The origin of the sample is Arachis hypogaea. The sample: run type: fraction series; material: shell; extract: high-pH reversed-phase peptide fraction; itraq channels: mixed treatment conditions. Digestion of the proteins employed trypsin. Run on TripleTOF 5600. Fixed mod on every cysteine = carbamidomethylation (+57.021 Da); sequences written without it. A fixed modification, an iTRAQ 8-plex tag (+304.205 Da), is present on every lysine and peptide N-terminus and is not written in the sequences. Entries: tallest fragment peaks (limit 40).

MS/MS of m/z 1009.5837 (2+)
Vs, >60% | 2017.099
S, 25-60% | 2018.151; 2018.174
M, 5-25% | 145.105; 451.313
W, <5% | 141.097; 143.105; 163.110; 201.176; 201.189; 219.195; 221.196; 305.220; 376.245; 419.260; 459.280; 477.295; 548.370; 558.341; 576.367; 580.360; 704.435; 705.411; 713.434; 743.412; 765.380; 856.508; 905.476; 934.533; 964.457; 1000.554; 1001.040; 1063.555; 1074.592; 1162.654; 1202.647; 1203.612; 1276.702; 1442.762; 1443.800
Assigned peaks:
376.245  b1
451.313  y1
459.280  b2-18
477.295  b2
548.370  a3
576.367  b3
580.360  y2
704.435  b5
743.412  y3
856.508  y4
934.533  b7
1000.554  parent-18^2
1001.040  parent-17^2
1063.555  b8
1442.762  y10
Likeliest peptide: ATVGAETEVIYEK
Confidence in the match: secure, 99%
Elemental formula: C76[13C]14H148N20[15N]2O29 | Intensity explained: 19% | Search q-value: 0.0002 | Neutral mass: 2017.153 Da | Stretches of unproven order: G4-A5, E6-T7